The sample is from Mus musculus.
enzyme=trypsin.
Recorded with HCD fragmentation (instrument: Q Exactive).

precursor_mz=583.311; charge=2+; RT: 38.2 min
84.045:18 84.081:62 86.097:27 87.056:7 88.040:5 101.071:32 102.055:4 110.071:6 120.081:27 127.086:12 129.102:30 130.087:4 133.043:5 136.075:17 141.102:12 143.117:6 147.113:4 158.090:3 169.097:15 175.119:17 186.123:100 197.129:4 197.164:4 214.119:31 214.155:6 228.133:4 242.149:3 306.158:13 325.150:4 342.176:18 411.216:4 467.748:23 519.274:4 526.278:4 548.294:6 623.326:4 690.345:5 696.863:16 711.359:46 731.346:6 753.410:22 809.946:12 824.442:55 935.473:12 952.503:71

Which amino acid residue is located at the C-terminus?
Residue: arginine (R).

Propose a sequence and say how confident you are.
NVQLYK[GG]MR
How sure: confident, 99%

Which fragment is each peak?
84.045 [imm(Q-NH3)]; 86.097 [imm(L/I)]; 87.056 [a1]; 101.071 [imm(Q)]; 136.075 [imm(Y)]; 158.090 [y1-NH3]; 175.119 [y1]; 186.123 [a2]; 214.119 [b2]; 214.155 [int. QL-CO]; 228.133 [int. VQ]; 242.149 [int. QL]; 306.158 [y2]; 325.150 [b3-NH3]; 342.176 [b3]; 548.294 [y3]; 711.359 [y4]; 824.442 [y5]; 935.473 [y6-NH3]; 952.503 [y6]

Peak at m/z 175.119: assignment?
m/z 175.119 is y1: the last residue (R), charge 1+.